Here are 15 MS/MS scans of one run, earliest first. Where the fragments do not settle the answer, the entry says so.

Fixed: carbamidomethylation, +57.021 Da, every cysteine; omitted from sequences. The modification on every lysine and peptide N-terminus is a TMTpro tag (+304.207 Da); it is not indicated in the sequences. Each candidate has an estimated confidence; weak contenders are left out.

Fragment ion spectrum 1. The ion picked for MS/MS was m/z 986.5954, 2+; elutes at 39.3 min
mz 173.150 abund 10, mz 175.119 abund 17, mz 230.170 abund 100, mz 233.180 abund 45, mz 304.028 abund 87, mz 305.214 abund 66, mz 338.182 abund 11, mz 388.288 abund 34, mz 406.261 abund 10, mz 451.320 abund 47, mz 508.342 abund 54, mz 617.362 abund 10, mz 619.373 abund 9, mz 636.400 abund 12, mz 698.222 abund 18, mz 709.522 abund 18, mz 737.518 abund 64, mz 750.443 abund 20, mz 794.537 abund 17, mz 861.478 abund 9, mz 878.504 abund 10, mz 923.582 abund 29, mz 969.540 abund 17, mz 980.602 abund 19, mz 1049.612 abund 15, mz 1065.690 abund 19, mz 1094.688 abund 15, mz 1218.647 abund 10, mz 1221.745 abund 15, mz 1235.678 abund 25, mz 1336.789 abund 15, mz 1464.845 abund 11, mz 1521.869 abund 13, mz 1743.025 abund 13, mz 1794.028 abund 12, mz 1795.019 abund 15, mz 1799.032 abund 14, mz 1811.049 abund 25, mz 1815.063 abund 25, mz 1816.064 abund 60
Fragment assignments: y1 +K at 451.320, y2 +G at 508.342, y3 +Q at 636.400, y4 +N at 750.443, y5 +Q at 878.504, b1 +K at 737.518, b2 +G at 794.537, b3 +E at 923.582, b4 +G at 980.602, b6 +LQ at 1221.745, y3-17 at 619.373, y5-17 at 861.478, a1 at 709.522, tag ion at 305.214
Peptide call: KGEGLQNQGK as its M+1 isotope (0.99)
Theoretical neutral mass: 1970.1731 Da
Bond coverage: 9 of 9

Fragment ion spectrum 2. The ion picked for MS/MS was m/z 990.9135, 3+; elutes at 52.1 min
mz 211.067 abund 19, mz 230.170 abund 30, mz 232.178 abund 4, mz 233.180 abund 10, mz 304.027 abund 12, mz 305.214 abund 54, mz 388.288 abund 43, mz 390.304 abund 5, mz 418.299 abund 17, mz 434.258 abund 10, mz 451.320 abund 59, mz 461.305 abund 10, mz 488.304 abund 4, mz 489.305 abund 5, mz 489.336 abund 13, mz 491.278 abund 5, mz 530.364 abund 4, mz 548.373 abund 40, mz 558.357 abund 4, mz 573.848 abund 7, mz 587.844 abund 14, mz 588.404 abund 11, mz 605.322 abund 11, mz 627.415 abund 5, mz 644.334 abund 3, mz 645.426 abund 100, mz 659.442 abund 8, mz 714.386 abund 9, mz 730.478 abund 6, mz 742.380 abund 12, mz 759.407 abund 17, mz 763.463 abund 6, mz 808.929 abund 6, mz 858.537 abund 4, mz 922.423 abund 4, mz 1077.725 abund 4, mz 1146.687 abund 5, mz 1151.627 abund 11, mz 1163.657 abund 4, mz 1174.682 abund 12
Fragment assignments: y1 +K at 451.320, y2 +P at 548.373, y3 +P at 645.426, y4 +K at 1077.725, b1 +E at 434.258, b2 +G at 491.278, b3 +N at 605.322, b4 +H at 742.380, b5 +K at 1174.682, b5(2+) at 587.844, b9(2+) at 808.929, y2-18 at 530.364, y3-18 at 627.415, a4 at 714.386, a5 at 1146.687, tag ion at 305.214
Peptide call: EGNHKPETDYLKPPK as its M+1 isotope (0.99)
Theoretical neutral mass: 2968.7128 Da
Bond coverage: 10 of 14

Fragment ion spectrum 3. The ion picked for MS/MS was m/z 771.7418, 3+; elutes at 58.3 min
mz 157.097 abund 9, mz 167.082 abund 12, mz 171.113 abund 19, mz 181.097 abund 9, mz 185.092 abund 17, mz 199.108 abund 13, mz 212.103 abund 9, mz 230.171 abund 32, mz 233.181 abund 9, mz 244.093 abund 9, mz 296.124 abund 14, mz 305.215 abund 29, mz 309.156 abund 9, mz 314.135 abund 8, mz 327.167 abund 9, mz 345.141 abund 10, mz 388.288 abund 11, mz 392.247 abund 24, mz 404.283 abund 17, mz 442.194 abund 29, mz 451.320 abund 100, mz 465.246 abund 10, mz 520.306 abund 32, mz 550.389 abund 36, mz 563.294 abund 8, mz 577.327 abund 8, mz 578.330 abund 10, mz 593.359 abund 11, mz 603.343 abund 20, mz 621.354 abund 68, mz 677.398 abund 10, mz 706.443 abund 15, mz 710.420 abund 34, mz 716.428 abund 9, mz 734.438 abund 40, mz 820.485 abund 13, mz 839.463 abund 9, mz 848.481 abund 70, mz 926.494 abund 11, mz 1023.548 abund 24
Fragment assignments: y1 +K at 451.320, y2 +V at 550.389, y3 +C at 710.420, y4 +E at 839.463, y5 +S at 926.494, y6 +P at 1023.548, b1 +S at 392.247, b2 +Q at 520.306, b3 +T at 621.354, b4 +L at 734.438, b5 +N at 848.481, b3-18 at 603.343, b4-18 at 716.428, a3 at 593.359, a4 at 706.443, a5 at 820.485, internal PS-28 at 157.097, internal PS-18 at 167.082, internal PT-28 at 171.113, internal PT-18 at 181.097, internal PS at 185.092, internal PT at 199.108, internal NP at 212.103, internal QD at 244.093, internal PSE-18 at 296.124, internal PTQ-18 at 309.156, internal PSE at 314.135, internal PTQ at 327.167, internal TQD at 345.141, internal PTQD at 442.194, tag ion at 305.215
Peptide call: SQTLNPTQDPSECVK as its M+1 isotope (0.99)
Theoretical neutral mass: 2311.1975 Da
Bond coverage: 11 of 14

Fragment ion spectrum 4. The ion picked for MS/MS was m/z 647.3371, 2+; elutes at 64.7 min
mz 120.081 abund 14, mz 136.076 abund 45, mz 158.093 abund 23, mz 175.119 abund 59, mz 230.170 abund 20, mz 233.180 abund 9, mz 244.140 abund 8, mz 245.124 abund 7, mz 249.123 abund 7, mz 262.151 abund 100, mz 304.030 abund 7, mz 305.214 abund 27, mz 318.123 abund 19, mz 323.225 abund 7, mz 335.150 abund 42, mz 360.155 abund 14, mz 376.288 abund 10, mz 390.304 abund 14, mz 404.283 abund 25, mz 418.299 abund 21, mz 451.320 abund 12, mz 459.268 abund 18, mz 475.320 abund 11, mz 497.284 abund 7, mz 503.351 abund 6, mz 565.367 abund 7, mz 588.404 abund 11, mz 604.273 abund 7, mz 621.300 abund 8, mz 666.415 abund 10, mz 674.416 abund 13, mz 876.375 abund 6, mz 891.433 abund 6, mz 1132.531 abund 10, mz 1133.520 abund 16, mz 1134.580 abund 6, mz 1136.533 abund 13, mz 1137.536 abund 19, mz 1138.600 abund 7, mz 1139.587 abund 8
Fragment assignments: y1 +R at 175.119, y2 +C at 335.150, b1 +I at 418.299, b2 +F at 565.367, b3 +T at 666.415, y1-17 at 158.093, y2-17 at 318.123, a1 at 390.304, imm(F) at 120.081, imm(Y) at 136.076, tag ion at 305.214
Peptide call: IFTYECR as its M+1 isotope (0.95)
Theoretical neutral mass: 1291.6555 Da
Bond coverage: 5 of 6

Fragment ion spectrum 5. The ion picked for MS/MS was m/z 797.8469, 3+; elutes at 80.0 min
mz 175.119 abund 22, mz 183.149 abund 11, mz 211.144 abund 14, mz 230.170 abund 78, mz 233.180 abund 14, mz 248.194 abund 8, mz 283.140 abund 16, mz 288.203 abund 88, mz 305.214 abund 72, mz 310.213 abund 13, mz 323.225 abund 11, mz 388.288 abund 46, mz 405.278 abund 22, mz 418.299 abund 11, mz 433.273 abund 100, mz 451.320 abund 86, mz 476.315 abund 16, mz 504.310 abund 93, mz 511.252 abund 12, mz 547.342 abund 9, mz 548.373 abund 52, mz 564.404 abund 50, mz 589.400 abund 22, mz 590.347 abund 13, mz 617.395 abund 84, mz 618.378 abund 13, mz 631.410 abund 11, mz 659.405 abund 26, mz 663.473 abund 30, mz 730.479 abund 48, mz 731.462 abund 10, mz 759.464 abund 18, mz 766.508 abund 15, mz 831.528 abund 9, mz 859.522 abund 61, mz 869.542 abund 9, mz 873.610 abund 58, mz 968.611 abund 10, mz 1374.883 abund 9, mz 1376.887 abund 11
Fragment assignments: y1 +K at 451.320, y2 +L at 564.404, y3 +V at 663.473, y5 +PI at 873.610, y8(2+) +PEK at 766.508, b1 +Q at 433.273, b2 +A at 504.310, b3 +I at 617.395, b4 +L at 730.479, b5 +E at 859.522, b8(2+) +PEK at 759.464, a1 at 405.278, a2 at 476.315, a3 at 589.400, a5 at 831.528, internal PI-28 at 183.149, internal PI at 211.144, internal PIV at 310.213, internal PEK at 659.405, internal PEKPI at 869.542, internal PEKPIV at 968.611, tag ion at 305.214
Peptide call: QAILEPEKPIVLK as its M+1 isotope (0.99)
Theoretical neutral mass: 2389.5130 Da
Bond coverage: 9 of 12

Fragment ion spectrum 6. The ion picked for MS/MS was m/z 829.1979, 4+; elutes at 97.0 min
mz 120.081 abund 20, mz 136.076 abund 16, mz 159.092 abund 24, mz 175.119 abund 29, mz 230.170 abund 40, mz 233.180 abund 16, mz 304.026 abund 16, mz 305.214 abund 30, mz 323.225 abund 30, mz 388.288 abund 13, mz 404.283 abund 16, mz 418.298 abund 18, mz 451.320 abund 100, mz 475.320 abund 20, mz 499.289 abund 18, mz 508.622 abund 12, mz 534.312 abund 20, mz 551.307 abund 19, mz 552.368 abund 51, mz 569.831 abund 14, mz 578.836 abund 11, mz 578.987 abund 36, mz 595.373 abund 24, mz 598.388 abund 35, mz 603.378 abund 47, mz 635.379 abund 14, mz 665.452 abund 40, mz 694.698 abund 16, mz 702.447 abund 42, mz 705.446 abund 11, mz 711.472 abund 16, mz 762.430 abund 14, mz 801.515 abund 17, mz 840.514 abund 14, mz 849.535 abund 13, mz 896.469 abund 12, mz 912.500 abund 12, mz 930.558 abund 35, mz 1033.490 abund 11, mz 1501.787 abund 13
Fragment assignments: y1 +K at 451.320, y2 +T at 552.368, y3 +I at 665.452, y5 +PS at 849.535, b2 +GL at 475.320, b3 +Q at 603.378, b4 +V at 702.447, b5 +V at 801.515, b6 +E at 930.558, b7(2+) +H at 534.312, b8(2+) +A at 569.831, tag ion at 305.214
Peptide call: GLQVVEHACSVTSLMLGETM(+15.99)PSITK as its M+1 isotope (0.55); else GLQVVEHACSVTSLM(+15.99)LGETMPSITK as its M+1 isotope (0.35)
These differ only in where the modification sits.

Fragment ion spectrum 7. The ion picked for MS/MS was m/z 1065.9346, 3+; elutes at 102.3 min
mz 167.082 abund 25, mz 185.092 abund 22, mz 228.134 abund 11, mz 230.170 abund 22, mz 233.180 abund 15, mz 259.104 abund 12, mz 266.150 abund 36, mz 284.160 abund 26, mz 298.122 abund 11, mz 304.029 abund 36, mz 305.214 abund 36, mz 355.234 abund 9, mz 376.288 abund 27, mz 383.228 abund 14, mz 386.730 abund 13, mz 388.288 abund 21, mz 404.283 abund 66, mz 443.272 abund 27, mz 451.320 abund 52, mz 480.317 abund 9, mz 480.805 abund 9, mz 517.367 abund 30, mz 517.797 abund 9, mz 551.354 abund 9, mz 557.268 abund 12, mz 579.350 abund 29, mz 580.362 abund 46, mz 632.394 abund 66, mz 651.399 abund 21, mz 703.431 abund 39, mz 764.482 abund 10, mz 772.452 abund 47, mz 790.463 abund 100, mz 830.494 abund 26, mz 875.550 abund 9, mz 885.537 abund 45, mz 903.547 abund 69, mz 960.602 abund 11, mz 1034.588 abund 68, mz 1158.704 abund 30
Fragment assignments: y1 +K at 451.320, y2 +E at 580.362, y3 +A at 651.399, y4 +I at 764.482, b1 +V at 404.283, b2 +I at 517.367, b3 +D at 632.394, b4 +A at 703.431, b5 +S at 790.463, b6 +I at 903.547, b7 +M at 1034.588, y6-64 at 960.602, y8-64 at 1158.704, b5-18 at 772.452, b6-18 at 885.537, a1 at 376.288, a6 at 875.550, internal PS-18 at 167.082, internal PS at 185.092, internal NL at 228.134, internal SGN at 259.104, internal PSV-18 at 266.150, internal PSV at 284.160, internal PSVV at 383.228, tag ion at 305.214
Peptide call: VIDASIMPSVVSGNLNAPTIM(+15.99)IAEK as its M+1 isotope (0.85)
Theoretical neutral mass: 3193.7588 Da
Bond coverage: 11 of 24

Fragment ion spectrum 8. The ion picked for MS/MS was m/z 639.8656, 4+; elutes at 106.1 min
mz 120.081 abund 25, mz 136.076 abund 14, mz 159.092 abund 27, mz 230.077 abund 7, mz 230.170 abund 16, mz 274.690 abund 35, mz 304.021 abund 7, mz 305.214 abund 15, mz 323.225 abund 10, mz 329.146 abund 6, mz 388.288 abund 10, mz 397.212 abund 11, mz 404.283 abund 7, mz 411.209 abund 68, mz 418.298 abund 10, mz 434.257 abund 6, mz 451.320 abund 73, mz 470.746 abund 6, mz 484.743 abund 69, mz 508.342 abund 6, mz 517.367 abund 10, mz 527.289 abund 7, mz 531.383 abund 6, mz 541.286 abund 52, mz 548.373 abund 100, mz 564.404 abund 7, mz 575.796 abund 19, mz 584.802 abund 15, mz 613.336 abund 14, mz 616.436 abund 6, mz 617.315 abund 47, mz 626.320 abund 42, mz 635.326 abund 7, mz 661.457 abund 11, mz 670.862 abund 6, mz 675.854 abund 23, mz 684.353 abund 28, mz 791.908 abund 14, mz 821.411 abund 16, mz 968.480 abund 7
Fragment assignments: y1 +K at 451.320, y2 +P at 548.373, y2(2+) at 274.690, y3 +L at 661.457, b1 +E at 434.257, b3 +SY at 684.353, b4 +H at 821.411, b4(2+) at 411.209, b5 +F at 968.480, b5(2+) at 484.743, b6(2+) +L at 541.286, b7(2+) +S at 584.802, b8(2+) +T at 635.326, b11(2+) +VVD at 791.908, b7-18(2+) at 575.796, b8-18(2+) at 626.320, b9-18(2+) at 675.854, internal DN at 230.077, internal VDN at 329.146, imm(F) at 120.081, imm(Y) at 136.076, tag ion at 305.214
Peptide call: ESYHFLSTVVDNVVLPK as its M+1 isotope (0.99)
Theoretical neutral mass: 2554.4292 Da
Bond coverage: 11 of 16

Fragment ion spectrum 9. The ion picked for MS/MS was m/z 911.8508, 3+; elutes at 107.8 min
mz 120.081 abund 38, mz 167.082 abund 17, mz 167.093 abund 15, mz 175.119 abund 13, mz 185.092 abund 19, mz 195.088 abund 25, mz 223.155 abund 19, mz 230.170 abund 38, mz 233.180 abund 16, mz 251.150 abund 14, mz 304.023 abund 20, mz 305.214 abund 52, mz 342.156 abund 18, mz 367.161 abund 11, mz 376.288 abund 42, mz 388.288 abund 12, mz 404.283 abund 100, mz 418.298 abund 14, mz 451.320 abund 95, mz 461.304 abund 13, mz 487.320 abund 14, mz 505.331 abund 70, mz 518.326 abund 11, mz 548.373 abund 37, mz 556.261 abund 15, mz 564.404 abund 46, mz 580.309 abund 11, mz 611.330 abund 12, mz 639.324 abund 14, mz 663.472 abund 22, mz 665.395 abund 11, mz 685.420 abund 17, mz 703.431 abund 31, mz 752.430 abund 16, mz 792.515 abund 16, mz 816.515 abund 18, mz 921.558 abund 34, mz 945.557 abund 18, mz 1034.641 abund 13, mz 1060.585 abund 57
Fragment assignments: y1 +K at 451.320, y2 +L at 564.404, y3 +V at 663.472, y4 +E at 792.515, y5 +E at 921.558, y6 +I at 1034.641, b1 +V at 404.283, b2 +T at 505.331, b4 +PT at 703.431, b5 +I at 816.515, b6 +E at 945.557, b7 +D at 1060.585, b2-18 at 487.320, b4-18 at 685.420, a1 at 376.288, internal PS-18 at 167.082, internal GH-28 at 167.093, internal PS at 185.092, internal GH at 195.088, internal HI-28 at 223.155, internal HI at 251.150, internal FGH at 342.156, internal PTIED at 556.261, internal PSIFGH at 639.324, imm(F) at 120.081, tag ion at 305.214
Peptide call: VTPTIEDPSIFGHIEEVLK as its M+1 isotope (0.99)
Theoretical neutral mass: 2731.5293 Da
Bond coverage: 12 of 18

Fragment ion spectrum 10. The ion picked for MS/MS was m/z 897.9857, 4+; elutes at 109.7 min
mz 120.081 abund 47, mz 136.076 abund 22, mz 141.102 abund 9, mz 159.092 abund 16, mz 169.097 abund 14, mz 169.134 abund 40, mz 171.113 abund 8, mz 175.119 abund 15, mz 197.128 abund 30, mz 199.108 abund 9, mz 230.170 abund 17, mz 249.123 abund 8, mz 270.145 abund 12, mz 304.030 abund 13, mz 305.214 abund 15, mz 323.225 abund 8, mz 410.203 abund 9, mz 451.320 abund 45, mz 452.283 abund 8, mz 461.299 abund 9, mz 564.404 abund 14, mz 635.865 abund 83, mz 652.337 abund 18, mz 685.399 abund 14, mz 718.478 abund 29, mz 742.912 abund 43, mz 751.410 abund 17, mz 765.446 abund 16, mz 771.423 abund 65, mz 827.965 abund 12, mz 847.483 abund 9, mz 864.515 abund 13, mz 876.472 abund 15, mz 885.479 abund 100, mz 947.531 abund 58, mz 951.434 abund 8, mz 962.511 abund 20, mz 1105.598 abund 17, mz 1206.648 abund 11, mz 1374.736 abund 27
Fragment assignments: y1 +R at 175.119, y6 at 652.337, y7 +V at 751.410, y9 +PV at 947.531, y11 +GT at 1105.598, y12 +T at 1206.648, y14 +PA at 1374.736, b5(2+) at 461.299, b8(2+) +SFD at 635.865, b9(2+) +V at 685.399, b10(2+) +D at 742.912, b11(2+) +G at 771.423, b12(2+) +L at 827.965, b13(2+) +D at 885.479, b13-18(2+) at 876.472, internal PA-28 at 141.102, internal PA at 169.097, internal PV-28 at 169.134, internal GL at 171.113, internal PV at 197.128, internal TP at 199.108, internal FT at 249.123, internal TPA at 270.145, imm(F) at 120.081, imm(Y) at 136.076, tag ion at 305.214
Peptide call: RPIHLSFDVDGLDPVFTPATGTPVVGGLSYR as its M+1 isotope (0.90)
Theoretical neutral mass: 3586.9109 Da
Bond coverage: 14 of 30

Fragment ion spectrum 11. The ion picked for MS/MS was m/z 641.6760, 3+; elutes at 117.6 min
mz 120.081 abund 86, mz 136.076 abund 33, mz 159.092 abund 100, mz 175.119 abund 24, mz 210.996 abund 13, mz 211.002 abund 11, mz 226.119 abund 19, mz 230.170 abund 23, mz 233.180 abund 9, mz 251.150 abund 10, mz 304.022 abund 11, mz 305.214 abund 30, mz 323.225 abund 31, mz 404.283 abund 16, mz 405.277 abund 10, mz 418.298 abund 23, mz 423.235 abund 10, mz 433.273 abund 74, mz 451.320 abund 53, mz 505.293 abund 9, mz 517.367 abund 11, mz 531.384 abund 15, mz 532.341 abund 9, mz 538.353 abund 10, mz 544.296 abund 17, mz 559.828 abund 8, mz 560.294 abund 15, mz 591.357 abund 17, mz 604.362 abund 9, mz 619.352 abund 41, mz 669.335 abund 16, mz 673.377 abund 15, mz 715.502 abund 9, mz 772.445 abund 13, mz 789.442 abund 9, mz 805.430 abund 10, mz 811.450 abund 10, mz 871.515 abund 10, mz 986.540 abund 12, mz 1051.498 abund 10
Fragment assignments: y1 +R at 175.119, y3 +TF at 423.235, y4 +H at 560.294, y5 +L at 673.377, y6 +V at 772.445, y7 +V at 871.515, y8 +D at 986.540, b1 +Q at 433.273, b2 +W at 619.352, b3 +W at 805.430, b5 +MD at 1051.498, a1 at 405.277, a2 at 591.357, internal LH at 251.150, imm(F) at 120.081, imm(W) at 159.092, tag ion at 305.214
Peptide call: QWWMDVVLHTFR as its M+1 isotope (0.99)
Theoretical neutral mass: 1920.9993 Da
Bond coverage: 10 of 11

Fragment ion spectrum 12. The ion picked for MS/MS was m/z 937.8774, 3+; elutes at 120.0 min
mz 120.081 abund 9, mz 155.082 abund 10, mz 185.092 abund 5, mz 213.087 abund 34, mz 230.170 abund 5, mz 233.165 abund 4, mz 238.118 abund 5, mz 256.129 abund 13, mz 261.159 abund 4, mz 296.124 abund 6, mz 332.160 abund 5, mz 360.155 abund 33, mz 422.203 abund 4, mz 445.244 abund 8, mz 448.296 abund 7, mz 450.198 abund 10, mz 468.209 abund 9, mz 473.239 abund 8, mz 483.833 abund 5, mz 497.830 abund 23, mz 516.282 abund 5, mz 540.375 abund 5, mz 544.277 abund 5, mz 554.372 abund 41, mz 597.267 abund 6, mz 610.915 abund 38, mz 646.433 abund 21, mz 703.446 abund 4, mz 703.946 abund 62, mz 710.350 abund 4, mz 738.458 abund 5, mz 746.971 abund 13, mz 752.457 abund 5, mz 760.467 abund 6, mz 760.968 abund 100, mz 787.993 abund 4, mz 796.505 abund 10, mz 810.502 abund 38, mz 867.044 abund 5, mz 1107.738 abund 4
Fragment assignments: b3(2+) +KGT at 448.296, b4(2+) +V at 497.830, b5 +L at 1107.738, b5(2+) at 554.372, b6(2+) +L at 610.915, b7(2+) +A at 646.433, b8(2+) +D at 703.946, b9(2+) +N at 760.968, b10(2+) +V at 810.502, b11(2+) +I at 867.044, b9-17(2+) at 752.457, internal PG at 155.082, internal PD-28 at 185.092, internal PD at 213.087, internal FL-28 at 233.165, internal PGT-18 at 238.118, internal PGT at 256.129, internal FL at 261.159, internal PDF at 360.155, internal PGTPD at 468.209, internal PDFL at 473.239, internal PDFLA at 544.277, imm(F) at 120.081
Peptide call: KGTVLLADNVIVPGTPDFLAY (0.90)
Theoretical neutral mass: 2810.6079 Da
Error: +0.9 ppm
Bond coverage: 9 of 20

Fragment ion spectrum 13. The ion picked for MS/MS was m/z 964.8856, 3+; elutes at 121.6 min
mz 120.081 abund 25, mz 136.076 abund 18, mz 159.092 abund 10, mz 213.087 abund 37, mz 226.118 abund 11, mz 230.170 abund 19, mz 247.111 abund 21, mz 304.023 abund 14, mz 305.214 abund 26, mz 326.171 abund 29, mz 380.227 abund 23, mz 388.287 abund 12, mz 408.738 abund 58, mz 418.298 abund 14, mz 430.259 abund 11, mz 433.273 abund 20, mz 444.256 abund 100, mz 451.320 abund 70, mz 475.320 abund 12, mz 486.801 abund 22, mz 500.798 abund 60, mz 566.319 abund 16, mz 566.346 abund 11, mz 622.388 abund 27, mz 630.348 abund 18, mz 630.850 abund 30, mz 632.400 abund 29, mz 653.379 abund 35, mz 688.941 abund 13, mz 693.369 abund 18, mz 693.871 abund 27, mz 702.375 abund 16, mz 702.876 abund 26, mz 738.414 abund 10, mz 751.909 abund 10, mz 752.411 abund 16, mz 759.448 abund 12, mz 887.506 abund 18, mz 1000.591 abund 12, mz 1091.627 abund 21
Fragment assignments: y1 +K at 451.320, y2 +D at 566.346, y3 +S at 653.379, y7 at 1091.627, b2 +GL at 475.320, b3 +F at 622.388, b4 +H at 759.448, b4(2+) at 380.227, b5(2+) +G at 408.738, b6 +A at 887.506, b6(2+) at 444.256, b7 +I at 1000.591, b7(2+) at 500.798, b8(2+) +M at 566.319, b9(2+) +Q at 630.348, b11(2+) +SG at 702.375, b12(2+) +V at 751.909, b11-18(2+) at 693.369, internal PD at 213.087, internal LPD at 326.171, imm(F) at 120.081, tag ion at 305.214, b9(2+) M+1 at 630.850, b11-18(2+) M+1 at 693.871, b11(2+) M+1 at 702.876, b12(2+) M+1 at 752.411
Peptide call: GLFHGAIMQSGVALLPDLISDK as its M+2 isotope (0.99)
Theoretical neutral mass: 2889.6283 Da
Bond coverage: 14 of 21

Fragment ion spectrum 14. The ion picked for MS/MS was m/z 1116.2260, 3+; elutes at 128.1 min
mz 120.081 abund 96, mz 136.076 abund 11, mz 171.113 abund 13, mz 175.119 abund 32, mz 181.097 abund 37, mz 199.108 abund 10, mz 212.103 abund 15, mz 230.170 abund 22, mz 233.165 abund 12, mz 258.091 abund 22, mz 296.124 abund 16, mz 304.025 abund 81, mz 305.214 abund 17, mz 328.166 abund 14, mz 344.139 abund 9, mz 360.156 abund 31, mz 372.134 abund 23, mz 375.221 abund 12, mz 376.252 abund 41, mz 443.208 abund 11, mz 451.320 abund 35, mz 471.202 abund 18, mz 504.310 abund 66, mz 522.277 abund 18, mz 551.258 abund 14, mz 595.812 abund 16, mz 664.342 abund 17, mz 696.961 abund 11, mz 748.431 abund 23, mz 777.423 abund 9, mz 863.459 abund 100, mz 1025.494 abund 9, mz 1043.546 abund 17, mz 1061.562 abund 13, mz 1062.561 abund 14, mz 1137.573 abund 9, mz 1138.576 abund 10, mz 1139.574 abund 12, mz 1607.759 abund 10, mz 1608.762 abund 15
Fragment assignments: y1 +R at 175.119, y4 +FND at 551.258, y5 +L at 664.342, y6 +I at 777.423, y9 +ICS at 1137.573, y13 at 1607.759, b1 +A at 376.252, b2 +Q at 504.310, b4 +PF at 748.431, b5 +D at 863.459, b7 +PT at 1061.562, b7-18 at 1043.546, internal PT-28 at 171.113, internal PT-18 at 181.097, internal PT at 199.108, internal PC at 258.091, internal PFD at 360.156, internal PCN at 372.134, internal PCNV at 471.202, imm(F) at 120.081, tag ion at 305.214, b7 M+1 at 1062.561, y9 M+1 at 1138.576, y9 M+2 at 1139.574, y13 M+1 at 1608.762
Peptide call: AQPFDPTFILACAPCNVICSILFNDR as its M+3 isotope (0.75); else AQPFDPTFILACAPCN(+0.98)VICSILFNDR as its M+2 isotope (0.10)
Deamidation and a 13C precursor both add about 1 Da.

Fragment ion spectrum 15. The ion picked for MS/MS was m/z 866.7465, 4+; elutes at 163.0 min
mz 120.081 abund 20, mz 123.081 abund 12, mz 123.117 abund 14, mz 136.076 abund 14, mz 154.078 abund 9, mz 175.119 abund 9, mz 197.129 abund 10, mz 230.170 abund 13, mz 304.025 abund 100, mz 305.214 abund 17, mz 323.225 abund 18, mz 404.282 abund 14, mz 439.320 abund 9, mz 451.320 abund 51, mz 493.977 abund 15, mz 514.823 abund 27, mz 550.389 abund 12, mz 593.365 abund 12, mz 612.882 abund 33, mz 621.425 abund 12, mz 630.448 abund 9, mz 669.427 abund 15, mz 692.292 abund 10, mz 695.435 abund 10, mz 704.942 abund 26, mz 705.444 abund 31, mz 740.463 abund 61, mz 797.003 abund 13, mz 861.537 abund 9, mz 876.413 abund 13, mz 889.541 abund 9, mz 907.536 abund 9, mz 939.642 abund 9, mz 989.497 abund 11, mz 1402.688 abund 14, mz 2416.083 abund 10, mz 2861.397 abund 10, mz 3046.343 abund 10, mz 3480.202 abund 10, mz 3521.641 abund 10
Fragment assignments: y1 +R at 175.119, y5 at 692.292, y7 +AL at 876.413, y8 +L at 989.497, y13 at 1402.688, b3(2+) +YQK at 514.823, b5(2+) +PV at 612.882, b6(2+) +L at 669.427, b7(2+) +A at 704.942, b8(2+) +A at 740.463, b9(2+) +I at 797.003, b11(2+) +QG at 889.541, imm(Y) at 136.076, tag ion at 305.214, b7(2+) M+1 at 705.444
Peptide call: YQKPVLAAIQGVALGGGLELALGCHYR as its M+1 isotope (0.90)
Theoretical neutral mass: 3461.9466 Da
Bond coverage: 12 of 26

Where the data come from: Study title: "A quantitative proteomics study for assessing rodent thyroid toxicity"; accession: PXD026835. Biological source: Rattus norvegicus. Tissue lysed in RIPA buffer with inhibitors; SP3 digestion with trypsin; TMTpro 16-plex labelling; two fractions; nano-LC (UltiMate 3000, NanoMate ESI) on Q Exactive HF, top-15 data-dependent acquisition. The protease here was trypsin. The peptide ions were fragmented by HCD; the mass spectrometer was Q Exactive HF.